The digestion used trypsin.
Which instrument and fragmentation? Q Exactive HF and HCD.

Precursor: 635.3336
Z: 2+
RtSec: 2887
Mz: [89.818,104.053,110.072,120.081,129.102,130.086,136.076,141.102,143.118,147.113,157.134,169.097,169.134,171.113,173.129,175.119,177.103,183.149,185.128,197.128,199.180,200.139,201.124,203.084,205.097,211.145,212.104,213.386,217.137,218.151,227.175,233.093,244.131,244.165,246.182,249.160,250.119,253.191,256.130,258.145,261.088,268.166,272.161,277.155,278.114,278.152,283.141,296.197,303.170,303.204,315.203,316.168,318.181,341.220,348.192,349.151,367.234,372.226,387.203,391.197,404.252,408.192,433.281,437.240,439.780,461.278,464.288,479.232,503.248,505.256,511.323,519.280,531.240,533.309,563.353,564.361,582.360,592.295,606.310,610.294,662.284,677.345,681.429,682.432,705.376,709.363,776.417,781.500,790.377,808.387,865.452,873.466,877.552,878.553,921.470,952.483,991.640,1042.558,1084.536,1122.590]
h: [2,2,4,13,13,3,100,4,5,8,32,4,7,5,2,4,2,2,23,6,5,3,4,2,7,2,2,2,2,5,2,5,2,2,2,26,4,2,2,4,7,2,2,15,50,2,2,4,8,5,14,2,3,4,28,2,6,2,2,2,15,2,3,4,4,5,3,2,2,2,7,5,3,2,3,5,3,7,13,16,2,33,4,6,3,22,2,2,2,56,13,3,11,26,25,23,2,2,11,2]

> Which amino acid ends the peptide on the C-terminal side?
Arginine, R.

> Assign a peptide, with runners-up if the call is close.
FGISGVVGTNYR, probability 0.95

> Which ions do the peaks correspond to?
136.076 (Imm-Y) | 952.483 (y(9)) | 709.363 (y(6)) | 610.294 (y(5)) | 120.081 (Imm-F) | 865.452 (y(8)) | 205.097 (b(2)) | 175.119 (y(1)) | 258.145 (int(GIS)) | 318.181 (b(3)) | 244.131 (int(SGV)) | 387.203 (b(4)-H2O) | 1122.590 (y(11)) | 177.103 (a(2))
Probably co-isolated: ALYLMASDTGVK/2 at m/z 634.83, with 147.113 (y(1)) | 185.128 (b(2)) | 246.182 (y(2)) | 303.204 (y(3)) | 348.192 (b(3)) | 404.252 (y(4)) | 461.278 (b(4)) | 519.280 (y(5)) | 606.310 (y(6)) | 677.345 (y(7)) | 808.387 (y(8)) | 921.470 (y(9)) | 1084.536 (y(10))